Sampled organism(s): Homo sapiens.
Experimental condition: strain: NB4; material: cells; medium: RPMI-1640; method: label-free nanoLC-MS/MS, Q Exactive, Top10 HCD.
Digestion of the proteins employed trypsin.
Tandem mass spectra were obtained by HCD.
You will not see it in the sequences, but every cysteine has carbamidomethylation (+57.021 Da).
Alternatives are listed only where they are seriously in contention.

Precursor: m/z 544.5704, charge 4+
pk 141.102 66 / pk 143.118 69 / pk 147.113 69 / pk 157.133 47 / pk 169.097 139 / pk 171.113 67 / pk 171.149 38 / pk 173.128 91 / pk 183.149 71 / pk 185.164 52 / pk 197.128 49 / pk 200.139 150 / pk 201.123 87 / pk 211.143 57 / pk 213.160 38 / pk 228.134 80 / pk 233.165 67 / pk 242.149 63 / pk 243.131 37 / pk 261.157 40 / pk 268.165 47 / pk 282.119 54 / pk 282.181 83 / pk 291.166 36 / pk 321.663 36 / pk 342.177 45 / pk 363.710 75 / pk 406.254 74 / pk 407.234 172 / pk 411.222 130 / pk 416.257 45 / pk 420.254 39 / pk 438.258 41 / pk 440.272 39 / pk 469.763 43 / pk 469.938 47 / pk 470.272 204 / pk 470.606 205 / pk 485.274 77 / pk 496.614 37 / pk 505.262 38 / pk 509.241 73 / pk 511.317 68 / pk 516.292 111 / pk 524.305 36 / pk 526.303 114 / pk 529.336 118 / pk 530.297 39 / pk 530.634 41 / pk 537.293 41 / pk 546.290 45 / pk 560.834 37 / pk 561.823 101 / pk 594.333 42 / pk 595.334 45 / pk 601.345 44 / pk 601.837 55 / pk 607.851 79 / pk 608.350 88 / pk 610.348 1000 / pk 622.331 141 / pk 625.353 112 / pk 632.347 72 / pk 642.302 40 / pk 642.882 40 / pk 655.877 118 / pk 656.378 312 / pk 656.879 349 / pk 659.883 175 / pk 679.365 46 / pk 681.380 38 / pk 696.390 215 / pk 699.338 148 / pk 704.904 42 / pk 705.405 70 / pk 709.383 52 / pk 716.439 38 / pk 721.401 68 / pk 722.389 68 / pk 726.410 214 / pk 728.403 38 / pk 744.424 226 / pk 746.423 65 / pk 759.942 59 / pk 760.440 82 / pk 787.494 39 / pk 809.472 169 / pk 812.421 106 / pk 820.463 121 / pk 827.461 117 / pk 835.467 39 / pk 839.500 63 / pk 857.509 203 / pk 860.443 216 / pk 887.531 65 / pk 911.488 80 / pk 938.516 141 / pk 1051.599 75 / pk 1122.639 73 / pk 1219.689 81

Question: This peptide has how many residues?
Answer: A total of 20 residues.

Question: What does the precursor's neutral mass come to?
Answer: Multiplying (m/z − 1.00728) by 4 gives a neutral mass of 2174.252 Da.

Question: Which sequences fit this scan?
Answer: KISSIQSIVPALEIANAHRK (firm)

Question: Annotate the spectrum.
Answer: int PA-CO 141.10; y1 147.11; int PA 169.10; int IS-CO 173.13; int IV-CO 185.16; int VP 197.13; int IS 201.12; int IV 213.16; int IQ 242.15; int VPA 268.17; int PAL 282.18; b7-H2O²⁺ 363.71; y11³⁺ 407.23; int PALE 411.22; b8-H2O²⁺ 420.25; y3 440.27; y8²⁺ 469.76; int PALEI 524.31; y9²⁺ 526.30; b5 529.34; y10²⁺ 561.82; y11-H2O²⁺ 601.35; y11-NH3²⁺ 601.84; y11²⁺ 610.35; y5 625.35; y12²⁺ 659.88; y6-NH3 679.37; y6 696.39; b7-H2O 726.41; b7 744.42; y14²⁺ 759.94; y14²⁺ M+1 760.44; y7 809.47; b8-H2O 839.50; b8 857.51; y8 938.52; y9 1051.60; y10 1122.64; y11 1219.69